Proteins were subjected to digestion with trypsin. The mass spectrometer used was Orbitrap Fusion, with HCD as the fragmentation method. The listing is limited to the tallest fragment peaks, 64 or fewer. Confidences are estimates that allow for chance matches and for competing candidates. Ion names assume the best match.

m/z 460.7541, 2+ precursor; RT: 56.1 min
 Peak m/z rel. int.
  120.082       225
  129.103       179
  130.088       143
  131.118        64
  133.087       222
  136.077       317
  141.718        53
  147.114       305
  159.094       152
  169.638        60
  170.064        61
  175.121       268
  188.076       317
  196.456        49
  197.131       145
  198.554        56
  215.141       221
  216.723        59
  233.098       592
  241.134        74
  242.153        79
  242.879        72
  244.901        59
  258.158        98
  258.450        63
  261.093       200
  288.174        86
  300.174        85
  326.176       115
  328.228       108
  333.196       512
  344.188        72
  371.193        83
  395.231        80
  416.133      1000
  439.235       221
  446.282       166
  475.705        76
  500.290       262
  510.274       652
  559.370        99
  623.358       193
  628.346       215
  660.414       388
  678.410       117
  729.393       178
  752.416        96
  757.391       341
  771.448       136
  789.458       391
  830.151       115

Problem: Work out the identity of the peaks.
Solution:
y1 +K: 147.11
y2 +W: 333.20
y3 +L: 446.28
y4 +L: 559.37
y5 +T: 660.41
y6 +E: 789.46
y6^2: 395.23
b2 +ME: 261.09
y1-H2O: 129.10
y1-NH3: 130.09
y6-H2O: 771.45
a2: 233.10
int ETL-H2O: 326.18
int TLL: 328.23
int ETL: 344.19
imm. W: 159.09

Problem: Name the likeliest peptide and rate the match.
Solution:
1) METLLWK (prob. 99%)

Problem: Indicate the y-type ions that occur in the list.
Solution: y1, y2, y3, y4, y5 and y6.

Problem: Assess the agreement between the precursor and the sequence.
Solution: The calculated m/z comes out at 460.7491, for an error of +10.8 ppm.

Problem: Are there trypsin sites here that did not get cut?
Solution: No.

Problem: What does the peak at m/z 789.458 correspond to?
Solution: The identity of the m/z 789.458 peak is y6: the last 6 residues (ETLLWK), charge 1+.